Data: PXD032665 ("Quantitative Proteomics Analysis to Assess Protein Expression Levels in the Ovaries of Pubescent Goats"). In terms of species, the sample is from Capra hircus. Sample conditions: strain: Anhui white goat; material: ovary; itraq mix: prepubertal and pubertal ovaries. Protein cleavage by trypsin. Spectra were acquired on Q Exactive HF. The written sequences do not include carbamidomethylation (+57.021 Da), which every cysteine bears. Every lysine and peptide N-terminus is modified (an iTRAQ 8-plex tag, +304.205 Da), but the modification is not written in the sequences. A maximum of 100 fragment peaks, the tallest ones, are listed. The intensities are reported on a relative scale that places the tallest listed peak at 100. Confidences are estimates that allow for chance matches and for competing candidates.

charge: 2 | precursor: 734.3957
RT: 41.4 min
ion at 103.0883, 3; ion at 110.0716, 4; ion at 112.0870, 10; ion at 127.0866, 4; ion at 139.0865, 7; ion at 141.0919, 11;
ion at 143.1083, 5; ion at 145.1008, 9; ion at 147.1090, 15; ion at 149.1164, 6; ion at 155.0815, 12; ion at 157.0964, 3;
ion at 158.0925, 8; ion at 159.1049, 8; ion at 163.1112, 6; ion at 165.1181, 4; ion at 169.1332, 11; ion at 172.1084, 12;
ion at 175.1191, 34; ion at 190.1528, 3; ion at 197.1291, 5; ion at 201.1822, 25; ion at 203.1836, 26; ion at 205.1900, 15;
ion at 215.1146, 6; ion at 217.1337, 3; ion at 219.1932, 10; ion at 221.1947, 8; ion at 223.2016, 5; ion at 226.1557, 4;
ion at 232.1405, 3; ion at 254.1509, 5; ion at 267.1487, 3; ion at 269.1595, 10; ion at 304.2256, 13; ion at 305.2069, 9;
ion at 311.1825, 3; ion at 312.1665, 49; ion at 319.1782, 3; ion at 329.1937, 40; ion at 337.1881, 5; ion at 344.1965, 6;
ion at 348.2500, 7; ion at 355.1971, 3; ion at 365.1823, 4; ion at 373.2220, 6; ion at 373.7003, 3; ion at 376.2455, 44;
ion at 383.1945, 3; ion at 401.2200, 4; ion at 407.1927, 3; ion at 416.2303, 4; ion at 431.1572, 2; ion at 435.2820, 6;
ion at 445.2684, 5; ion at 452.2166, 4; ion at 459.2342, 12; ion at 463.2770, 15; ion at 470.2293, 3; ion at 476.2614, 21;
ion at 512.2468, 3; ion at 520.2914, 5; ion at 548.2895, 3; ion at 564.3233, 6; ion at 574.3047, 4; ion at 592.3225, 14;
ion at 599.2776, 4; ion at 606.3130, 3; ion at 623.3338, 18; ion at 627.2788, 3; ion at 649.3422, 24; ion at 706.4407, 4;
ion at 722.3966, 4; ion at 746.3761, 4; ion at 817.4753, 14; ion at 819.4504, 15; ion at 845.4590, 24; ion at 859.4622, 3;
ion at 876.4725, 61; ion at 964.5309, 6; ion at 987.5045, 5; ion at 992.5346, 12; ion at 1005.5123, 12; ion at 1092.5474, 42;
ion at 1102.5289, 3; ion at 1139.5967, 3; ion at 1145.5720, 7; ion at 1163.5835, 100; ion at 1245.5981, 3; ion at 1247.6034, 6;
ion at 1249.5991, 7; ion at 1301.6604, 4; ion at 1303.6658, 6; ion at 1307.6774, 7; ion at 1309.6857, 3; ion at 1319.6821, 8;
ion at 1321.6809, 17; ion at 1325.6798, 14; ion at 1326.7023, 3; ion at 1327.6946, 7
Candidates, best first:
- ASEGPVFFPGR [0.99]
PTMs: only the fixed ones; Calculated mass: 1466.7825 Da; Matched intensity: 53%; Bond coverage: 10 of 10; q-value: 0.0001; Observed mass: 1466.777 Da; Order not fixed by the main ion series: none
Peak annotations:
y1	175.12
y2	232.14
y3	329.19
y4	476.26
y5	623.33
y5 2+	312.17
y6	722.40
y7	819.45
y8	876.47
y9	1005.51
y10	1092.55
b1	376.25
b2	463.28
b3	592.32
b4	649.34
b6	845.46
b7	992.53
b8	1139.60
y1-NH3	158.09
y2-NH3	215.11
y3-H2O	311.18
y4-NH3	459.23
y9-H2O	987.50
b2-H2O	445.27
b3-H2O	574.30
a1	348.25
a2	435.28
a3	564.32
a6	817.48
int(GP-CO)	127.09
int(GP)	155.08
int(PV-CO)	169.13
int(PV)	197.13
int(GPV)	254.15
int(PVF)	344.20
int(EGPV)	383.19
int(GPVF)	401.22
immonium R-NH3	112.09